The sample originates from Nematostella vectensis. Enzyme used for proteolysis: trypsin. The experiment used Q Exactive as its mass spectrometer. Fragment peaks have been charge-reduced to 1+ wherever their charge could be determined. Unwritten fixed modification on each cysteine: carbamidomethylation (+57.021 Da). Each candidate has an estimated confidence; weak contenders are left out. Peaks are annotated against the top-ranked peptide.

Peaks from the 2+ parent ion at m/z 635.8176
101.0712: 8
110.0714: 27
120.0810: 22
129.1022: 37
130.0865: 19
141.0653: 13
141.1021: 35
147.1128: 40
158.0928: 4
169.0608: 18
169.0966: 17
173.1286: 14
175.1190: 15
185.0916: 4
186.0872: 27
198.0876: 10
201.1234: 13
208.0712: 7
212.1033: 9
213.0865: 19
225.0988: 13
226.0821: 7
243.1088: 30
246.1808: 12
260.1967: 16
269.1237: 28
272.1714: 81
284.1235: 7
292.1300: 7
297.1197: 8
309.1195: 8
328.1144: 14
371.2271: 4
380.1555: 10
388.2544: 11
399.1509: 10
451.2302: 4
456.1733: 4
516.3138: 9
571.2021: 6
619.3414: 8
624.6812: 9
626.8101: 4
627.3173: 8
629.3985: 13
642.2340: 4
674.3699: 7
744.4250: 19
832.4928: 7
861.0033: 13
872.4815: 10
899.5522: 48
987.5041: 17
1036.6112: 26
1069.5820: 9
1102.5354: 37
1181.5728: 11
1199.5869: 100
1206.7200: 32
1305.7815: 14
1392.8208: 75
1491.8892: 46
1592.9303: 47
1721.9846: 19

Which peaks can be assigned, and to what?
ion	m/z
y1 +K	147.1128
y2 +L	260.1967
y3 +Q	388.2544
y4 +Q	516.3138
y5 +L	629.3985
y6 +D	744.4250
y7 +Q	872.4815
y8 +D	987.5041
y9 +D	1102.5354
y10 +P	1199.5869
b2 +AP	169.0966
b3 +D	284.1235
b4 +D	399.1509
b6 +QD	642.2340
y1-H2O	129.1022
y1-NH3	130.0865
y3-NH3	371.2271
y10-H2O	1181.5728
a2	141.1021
prec-H2O++	626.8101
int PDD	328.1144
int PDDQ	456.1733
int PDDQD	571.2021
immonium Q	101.0712

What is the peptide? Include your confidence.
  APDDQDLQQLK, probability 99%

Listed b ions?
b2, b3, b4 and b6.